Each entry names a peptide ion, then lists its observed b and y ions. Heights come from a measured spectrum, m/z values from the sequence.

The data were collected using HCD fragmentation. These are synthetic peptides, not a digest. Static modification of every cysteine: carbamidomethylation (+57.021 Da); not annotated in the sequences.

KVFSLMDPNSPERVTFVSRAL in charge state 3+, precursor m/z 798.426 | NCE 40
132.102|31 y1,
203.139|22 y2,
228.171|46 b2,
359.240|15 y3,
375.239|25 b3,
397.232|11 y7^2,
446.272|36 y4,
524.817|62 y9^2,
545.341|19 y5,
637.864|47 y11^2,
681.380|27 y12^2,
692.409|26 y6,
738.402|15 y13^2,
786.928|1000 y14^2,
793.457|72 y7,
821.423|12 b7,
844.442|16 y15^2,
892.525|52 y8,
909.962|31 y16^2,
966.504|17 y17^2,
1010.020|26 y18^2,
1083.554|60 y19^2,
1133.089|21 y20^2

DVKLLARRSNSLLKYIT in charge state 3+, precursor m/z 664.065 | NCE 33
120.066|58 y1,
215.103|12 b2,
233.150|140 y2,
456.282|10 b4,
524.308|17 y4,
577.344|243 b10^2,
677.402|54 b12^2,
733.944|215 b13^2,
797.991|1000 b14^2,
879.523|408 b15^2,
888.546|12 y15^2,
936.065|31 b16^2

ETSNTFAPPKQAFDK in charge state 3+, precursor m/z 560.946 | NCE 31
147.113|108 y1,
231.098|35 b2,
262.140|65 y2,
368.703|10 y6^2,
409.208|20 y3,
417.229|88 y7^2,
465.756|1000 y8^2,
480.245|43 y4,
501.274|249 y9^2,
537.267|65 b10^2,
574.809|120 y10^2,
608.304|62 y5,
625.332|239 y11^2,
682.354|91 y12^2,
725.870|191 y13^2,
736.399|38 y6,
776.394|46 y14^2,
833.452|208 y7,
930.504|426 y8,
1001.541|126 y9,
1148.610|24 y10

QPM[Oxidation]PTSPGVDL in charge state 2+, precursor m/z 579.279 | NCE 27
132.102|599 y1,
247.129|1000 y2,
373.154|32 b3,
500.271|523 y5,
658.286|433 b6,
785.404|38 y8,
812.361|419 b8,
911.429|417 b9,
1026.456|211 b10

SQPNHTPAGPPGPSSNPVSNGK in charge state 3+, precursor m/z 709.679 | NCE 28
147.113|35 y1,
204.134|120 y2,
216.098|480 b2,
313.151|10 b3,
333.154|10 b6^2,
417.199|15 b8^2,
445.709|152 b9^2,
494.236|497 b10^2,
542.762|68 b11^2,
564.253|54 b5,
571.273|243 b12^2,
619.312|31 y13^2,
619.799|1000 b13^2,
663.315|14 b14^2,
665.300|221 b6,
706.831|15 b15^2,
763.853|31 b16^2,
833.390|178 b8,
890.411|824 b9,
956.469|25 y20^2,
986.490|12 y10,
987.464|333 b10,
1141.538|728 b12,
1238.591|37 b13,
1526.698|16 b16

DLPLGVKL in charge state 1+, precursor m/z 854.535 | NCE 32
229.118|83 b2,
260.197|469 y2,
326.171|236 b3,
359.265|102 y3,
416.287|294 y4,
439.255|44 b4,
496.277|486 b5,
529.371|41 y5,
595.345|278 b6,
626.424|1000 y6,
739.508|230 y7

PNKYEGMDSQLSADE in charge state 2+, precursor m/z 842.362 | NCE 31
148.060|276 y1,
212.103|241 b2,
263.087|1000 y2,
334.124|207 y3,
340.198|329 b3,
421.157|275 y4,
468.200|58 b8^2,
503.261|363 b4,
534.241|143 y5,
575.745|229 b10^2,
632.287|438 b11^2,
632.304|438 b5,
662.299|79 y6,
675.803|109 b12^2,
689.325|129 b6,
711.322|81 b13^2,
768.835|290 b14^2,
820.366|250 b7,
935.393|246 b8,
1022.425|132 b9,
1150.483|353 b10,
1263.567|359 b11,
1350.599|121 b12,
1421.637|55 b13

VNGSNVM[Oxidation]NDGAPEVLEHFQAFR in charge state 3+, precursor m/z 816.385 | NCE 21
175.119|50 y1,
214.119|151 b2,
271.140|42 b3,
358.172|81 b4,
472.215|87 b5,
521.283|35 y4,
524.272|48 y8^2,
571.283|100 b6,
573.806|58 y9^2,
668.352|40 y5,
686.854|332 y11^2,
718.319|59 b7,
722.373|30 y12^2,
750.883|180 y13^2,
808.397|296 y14^2,
865.418|371 y15^2,
890.402|34 b17^2,
934.453|34 y7,
938.936|1000 y16^2,
947.389|37 b9,
988.470|227 y17^2,
1045.492|270 y18^2,
1047.537|68 y8,
1075.447|60 b11,
1089.008|116 y19^2,
1117.518|356 y20^2,
1174.540|50 y21^2,
1372.701|50 y11